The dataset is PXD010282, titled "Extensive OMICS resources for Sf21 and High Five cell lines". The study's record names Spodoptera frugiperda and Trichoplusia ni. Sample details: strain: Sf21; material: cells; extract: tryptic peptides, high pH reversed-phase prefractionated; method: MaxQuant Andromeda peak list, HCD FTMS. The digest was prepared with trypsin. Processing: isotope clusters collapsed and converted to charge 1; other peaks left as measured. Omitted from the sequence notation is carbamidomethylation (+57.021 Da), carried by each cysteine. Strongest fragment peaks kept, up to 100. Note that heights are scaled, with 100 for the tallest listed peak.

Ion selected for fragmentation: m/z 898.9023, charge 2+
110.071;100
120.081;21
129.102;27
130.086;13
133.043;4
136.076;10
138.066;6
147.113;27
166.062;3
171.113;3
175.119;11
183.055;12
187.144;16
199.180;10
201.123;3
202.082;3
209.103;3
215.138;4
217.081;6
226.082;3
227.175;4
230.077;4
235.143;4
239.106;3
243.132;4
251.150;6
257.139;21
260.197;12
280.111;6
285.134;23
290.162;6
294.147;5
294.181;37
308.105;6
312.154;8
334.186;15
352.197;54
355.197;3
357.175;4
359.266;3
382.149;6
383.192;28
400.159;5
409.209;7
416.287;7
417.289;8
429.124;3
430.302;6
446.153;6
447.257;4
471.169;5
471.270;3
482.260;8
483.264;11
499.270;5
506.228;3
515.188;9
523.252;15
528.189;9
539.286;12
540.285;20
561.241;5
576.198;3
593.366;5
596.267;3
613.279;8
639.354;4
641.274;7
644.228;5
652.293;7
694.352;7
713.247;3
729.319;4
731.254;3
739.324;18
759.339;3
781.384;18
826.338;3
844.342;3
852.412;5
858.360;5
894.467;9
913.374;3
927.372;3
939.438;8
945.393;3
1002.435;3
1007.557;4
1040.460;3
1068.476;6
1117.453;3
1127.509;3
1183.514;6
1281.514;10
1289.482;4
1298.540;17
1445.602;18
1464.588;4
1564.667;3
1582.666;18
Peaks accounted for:
Imm-H: 110.071
Imm-F: 120.081
y1-H2O: 129.102
y1-NH3: 130.086
y1: 147.113
a2: 187.144
int. SL: 201.123
int. ND-CO: 202.082
b2: 215.138
int. ES: 217.081
int. ND: 230.077
int. LH: 251.150
int. HF-CO: 257.139
int. HF: 285.134
y2: 294.181
b3-H2O: 334.186
b3: 352.197
int. HFD: 400.159
y3: 409.209
int. SEND: 446.153
a4: 471.270
b4: 499.270
y4-NH3: 506.228
int. HFDD: 515.188
y4: 523.252
y5: 652.293
b6: 729.319
y6: 739.324
y7: 852.412
b7: 858.360
b8-H2O: 927.372
y8: 939.438
b8: 945.393
b9-H2O: 1040.460
y9: 1068.476
b10-H2O: 1127.509
y10: 1183.514
y11-NH3: 1281.514
y11: 1298.540
y12: 1445.602
y13-H2O: 1564.667
y13: 1582.666
What it could be:
1) TLHFDDESLSENDFK	0.99
Modifications: none; Explained intensity: 61%; Residues whose order the peaks leave open: T1-L2